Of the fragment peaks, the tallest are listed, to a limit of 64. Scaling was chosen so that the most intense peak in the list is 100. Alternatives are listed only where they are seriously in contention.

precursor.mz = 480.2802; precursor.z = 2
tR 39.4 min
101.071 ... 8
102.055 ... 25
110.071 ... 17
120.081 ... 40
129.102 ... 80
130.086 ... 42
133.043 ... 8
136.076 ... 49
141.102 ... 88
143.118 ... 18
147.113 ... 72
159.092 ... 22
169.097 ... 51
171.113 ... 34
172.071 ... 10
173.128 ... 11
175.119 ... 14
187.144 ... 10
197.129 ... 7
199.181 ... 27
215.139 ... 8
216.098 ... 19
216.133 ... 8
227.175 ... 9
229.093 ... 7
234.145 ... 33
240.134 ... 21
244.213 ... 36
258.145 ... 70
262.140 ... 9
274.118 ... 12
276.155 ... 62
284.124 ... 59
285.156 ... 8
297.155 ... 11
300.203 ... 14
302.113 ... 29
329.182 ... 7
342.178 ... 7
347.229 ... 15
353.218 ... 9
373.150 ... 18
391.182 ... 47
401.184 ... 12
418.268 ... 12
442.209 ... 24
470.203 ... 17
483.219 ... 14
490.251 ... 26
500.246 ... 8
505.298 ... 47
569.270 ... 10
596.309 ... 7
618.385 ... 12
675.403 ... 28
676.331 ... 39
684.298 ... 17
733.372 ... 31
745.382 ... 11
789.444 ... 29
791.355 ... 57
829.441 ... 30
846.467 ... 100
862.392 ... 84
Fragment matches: 147.113 is y1, 234.145 is y2, 347.229 is y3, 418.268 is y4, 505.298 is y5, 618.385 is y6, 675.403 is y7, 789.444 is y8, 846.467 is y9, 171.113 is b2, 285.156 is b3, 342.178 is b4, 129.102 is y1-H2O, 130.086 is y1-NH3, 216.133 is y2-H2O, 829.441 is y9-NH3, 596.309 is b7-NH3, 143.118 is a2, 229.093 is int(GNG), 240.134 is int(GIS-H2O), 258.145 is int(GIS), 329.182 is int(GISA)
Interpretation: IGNGISAISK, 0.99
Molecular formula: C41H74N12O14
Monoisotopic mass: 958.5447 Da
Intensity explained: 39%
Bond coverage: 9 of 9
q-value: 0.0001
Measured neutral mass: 958.546 Da

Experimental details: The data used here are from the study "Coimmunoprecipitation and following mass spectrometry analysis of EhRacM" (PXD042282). Derived from Entamoeba histolytica HM-1:IMSS. Digestion protease: trypsin. Acquired on Orbitrap Fusion Lumos.